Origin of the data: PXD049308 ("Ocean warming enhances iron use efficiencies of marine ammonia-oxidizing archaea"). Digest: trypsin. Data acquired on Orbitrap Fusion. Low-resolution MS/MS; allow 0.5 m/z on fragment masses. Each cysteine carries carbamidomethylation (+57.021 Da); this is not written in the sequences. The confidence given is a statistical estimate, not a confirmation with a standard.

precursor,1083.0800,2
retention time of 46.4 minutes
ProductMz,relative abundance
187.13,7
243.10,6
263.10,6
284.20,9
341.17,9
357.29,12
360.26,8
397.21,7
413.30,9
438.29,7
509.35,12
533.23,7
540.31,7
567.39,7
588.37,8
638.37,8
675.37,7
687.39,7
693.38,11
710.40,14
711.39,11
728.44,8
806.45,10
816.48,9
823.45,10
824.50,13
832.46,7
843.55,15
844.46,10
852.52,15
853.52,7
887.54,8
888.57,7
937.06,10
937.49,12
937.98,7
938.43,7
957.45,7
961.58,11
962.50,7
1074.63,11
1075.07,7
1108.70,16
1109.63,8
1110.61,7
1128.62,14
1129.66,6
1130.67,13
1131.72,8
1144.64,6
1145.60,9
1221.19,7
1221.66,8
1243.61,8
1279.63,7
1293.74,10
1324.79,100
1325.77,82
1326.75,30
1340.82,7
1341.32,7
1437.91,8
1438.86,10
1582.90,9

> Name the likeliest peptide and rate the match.
GLLEGNGSIPVYITLEAYQK (prob. 99%)

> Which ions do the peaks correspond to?
284.20 is b3, 413.30 is b4, 438.29 is y3, 509.35 is y4, 567.39 is b6-17, 638.37 is y5, 710.40 is b8-18, 728.44 is b8, 823.45 is b9-18, 824.50 is b9-17, 852.52 is y7, 853.52 is y7 M+1, 1128.62 is y9, 1129.66 is y9 M+1, 1324.79 is y11, 1325.77 is y11 M+1, 1437.91 is y12

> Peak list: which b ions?
b3, b4 and b8.

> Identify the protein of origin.
Coenzyme Q-binding protein COQ10 START domain-containing protein (Nmar_0188, A9A1W3), residues 148 to 167.